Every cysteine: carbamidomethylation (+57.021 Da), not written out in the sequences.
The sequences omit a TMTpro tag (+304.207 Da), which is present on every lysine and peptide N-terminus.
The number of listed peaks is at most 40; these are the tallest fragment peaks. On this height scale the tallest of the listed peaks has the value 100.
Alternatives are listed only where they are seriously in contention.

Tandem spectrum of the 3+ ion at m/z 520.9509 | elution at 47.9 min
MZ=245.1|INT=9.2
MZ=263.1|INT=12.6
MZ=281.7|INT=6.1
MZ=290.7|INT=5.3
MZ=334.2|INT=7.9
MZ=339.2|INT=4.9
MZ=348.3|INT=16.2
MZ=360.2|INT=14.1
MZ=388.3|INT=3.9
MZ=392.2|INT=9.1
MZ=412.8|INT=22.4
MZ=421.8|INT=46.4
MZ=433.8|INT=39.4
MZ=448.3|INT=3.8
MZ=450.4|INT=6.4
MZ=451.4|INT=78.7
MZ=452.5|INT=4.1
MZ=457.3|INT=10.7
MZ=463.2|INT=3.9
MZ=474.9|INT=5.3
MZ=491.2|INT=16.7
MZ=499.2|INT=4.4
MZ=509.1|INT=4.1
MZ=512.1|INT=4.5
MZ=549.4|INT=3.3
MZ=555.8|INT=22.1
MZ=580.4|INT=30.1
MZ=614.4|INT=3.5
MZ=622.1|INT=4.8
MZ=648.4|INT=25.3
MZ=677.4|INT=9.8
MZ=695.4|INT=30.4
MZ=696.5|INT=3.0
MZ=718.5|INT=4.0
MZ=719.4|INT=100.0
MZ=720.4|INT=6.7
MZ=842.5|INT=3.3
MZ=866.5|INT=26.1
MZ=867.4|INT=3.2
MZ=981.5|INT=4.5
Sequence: EDVAFDEK
Certainty: firm
PTMs: only the fixed ones
Chemical formula: C57[13C]14H111N11[15N]4O23
Monoisotopic mass: 1559.8328 Da
Matched intensity: 81%
From protein: Protein disulfide-isomerase (P4HB, P07237)
Residues: 378-385
Taxon: Homo sapiens
Specificity: one end was not made by the enzyme
Stretches of unproven order: E1-D2
Peak labels:
MZ=245.1|INT=9.2 unassigned
MZ=263.1|INT=12.6 unassigned
MZ=281.7|INT=6.1 unassigned
MZ=290.7|INT=5.3 y2++
MZ=334.2|INT=7.9 unassigned
MZ=339.2|INT=4.9 unassigned
MZ=348.3|INT=16.2 y3++
MZ=360.2|INT=14.1 b4++
MZ=388.3|INT=3.9 unassigned
MZ=392.2|INT=9.1 unassigned
MZ=412.8|INT=22.4 y4-H2O++
MZ=421.8|INT=46.4 y4++
MZ=433.8|INT=39.4 b5++
MZ=448.3|INT=3.8 y5-H2O++
MZ=450.4|INT=6.4 unassigned
MZ=451.4|INT=78.7 y1+
MZ=452.5|INT=4.1 y1+ M+1
MZ=457.3|INT=10.7 y5++
MZ=463.2|INT=3.9 unassigned
MZ=474.9|INT=5.3 unassigned
MZ=491.2|INT=16.7 b6++
MZ=499.2|INT=4.4 unassigned
MZ=509.1|INT=4.1 unassigned
MZ=512.1|INT=4.5 unassigned
MZ=549.4|INT=3.3 b2+
MZ=555.8|INT=22.1 unassigned
MZ=580.4|INT=30.1 y2+
MZ=614.4|INT=3.5 unassigned
MZ=622.1|INT=4.8 unassigned
MZ=648.4|INT=25.3 b3+
MZ=677.4|INT=9.8 y3-H2O+
MZ=695.4|INT=30.4 y3+
MZ=696.5|INT=3.0 y3+ M+1
MZ=718.5|INT=4.0 unassigned
MZ=719.4|INT=100.0 b4+
MZ=720.4|INT=6.7 b4+ M+1
MZ=842.5|INT=3.3 y4+
MZ=866.5|INT=26.1 b5+
MZ=867.4|INT=3.2 b5+ M+1
MZ=981.5|INT=4.5 b6+

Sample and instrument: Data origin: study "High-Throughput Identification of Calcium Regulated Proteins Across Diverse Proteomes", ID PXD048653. Material from Homo sapiens was analysed. Enzyme: trypsin. Instrument: Orbitrap Eclipse (fragmentation by CID). MS2 resolution: low (0.5 m/z tolerance).